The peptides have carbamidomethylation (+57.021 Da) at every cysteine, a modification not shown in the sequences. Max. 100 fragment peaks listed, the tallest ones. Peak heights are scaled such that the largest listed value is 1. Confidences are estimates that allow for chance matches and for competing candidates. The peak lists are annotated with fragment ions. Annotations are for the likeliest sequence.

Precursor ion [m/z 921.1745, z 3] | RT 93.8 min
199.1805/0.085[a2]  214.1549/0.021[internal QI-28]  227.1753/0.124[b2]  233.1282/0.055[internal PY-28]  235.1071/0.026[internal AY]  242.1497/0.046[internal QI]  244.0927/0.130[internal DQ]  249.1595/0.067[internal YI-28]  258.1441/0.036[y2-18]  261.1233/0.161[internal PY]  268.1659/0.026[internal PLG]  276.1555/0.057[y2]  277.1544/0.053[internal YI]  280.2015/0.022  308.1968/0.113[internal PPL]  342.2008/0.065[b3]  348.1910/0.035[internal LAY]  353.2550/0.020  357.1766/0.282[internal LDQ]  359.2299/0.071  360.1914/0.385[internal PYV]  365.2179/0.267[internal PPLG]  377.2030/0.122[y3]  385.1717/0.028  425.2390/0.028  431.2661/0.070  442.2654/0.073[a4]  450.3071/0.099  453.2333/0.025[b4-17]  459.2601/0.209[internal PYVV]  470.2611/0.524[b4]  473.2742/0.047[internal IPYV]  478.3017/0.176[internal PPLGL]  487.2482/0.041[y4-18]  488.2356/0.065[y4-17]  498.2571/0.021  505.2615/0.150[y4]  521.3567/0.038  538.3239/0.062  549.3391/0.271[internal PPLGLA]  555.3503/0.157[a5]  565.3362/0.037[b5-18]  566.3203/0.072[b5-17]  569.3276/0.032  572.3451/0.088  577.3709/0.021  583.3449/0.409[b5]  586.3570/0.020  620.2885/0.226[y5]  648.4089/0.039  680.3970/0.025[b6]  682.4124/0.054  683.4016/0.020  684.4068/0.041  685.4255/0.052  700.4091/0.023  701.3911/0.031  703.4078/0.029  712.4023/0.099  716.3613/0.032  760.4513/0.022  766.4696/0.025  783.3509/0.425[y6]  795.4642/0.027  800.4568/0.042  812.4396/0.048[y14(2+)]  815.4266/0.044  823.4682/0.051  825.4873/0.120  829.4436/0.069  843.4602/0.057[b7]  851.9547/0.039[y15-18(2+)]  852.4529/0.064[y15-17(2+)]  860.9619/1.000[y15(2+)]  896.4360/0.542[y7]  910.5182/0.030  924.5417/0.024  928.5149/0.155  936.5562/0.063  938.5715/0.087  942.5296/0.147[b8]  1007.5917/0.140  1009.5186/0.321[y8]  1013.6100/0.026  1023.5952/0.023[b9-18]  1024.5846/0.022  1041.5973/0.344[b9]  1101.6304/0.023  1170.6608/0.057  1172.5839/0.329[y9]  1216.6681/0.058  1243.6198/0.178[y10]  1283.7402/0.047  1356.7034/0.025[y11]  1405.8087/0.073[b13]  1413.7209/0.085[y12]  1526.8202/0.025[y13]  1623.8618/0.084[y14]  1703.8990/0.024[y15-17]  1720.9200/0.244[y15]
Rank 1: ILDQIPYVVPPLGLAYIIYDQTEK
How sure: firm
Calculated monoisotopic mass: 2760.4990 Da
Mass error: +1.0 ppm
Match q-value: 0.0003
From protein: Cytochrome b-c1 complex subunit 8 (PSYICH_LOCUS4723, A0A9P0G8J7)
Precursor neutral mass: 2760.502 Da
Order taken from the database: E23-K24

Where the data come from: Origin (species): Psylliodes chrysocephalus. The sample: material: whole body, adult females (pool of 4). The peptides result from digestion with trypsin. MS/MS on Q Exactive, fragmentation by HCD.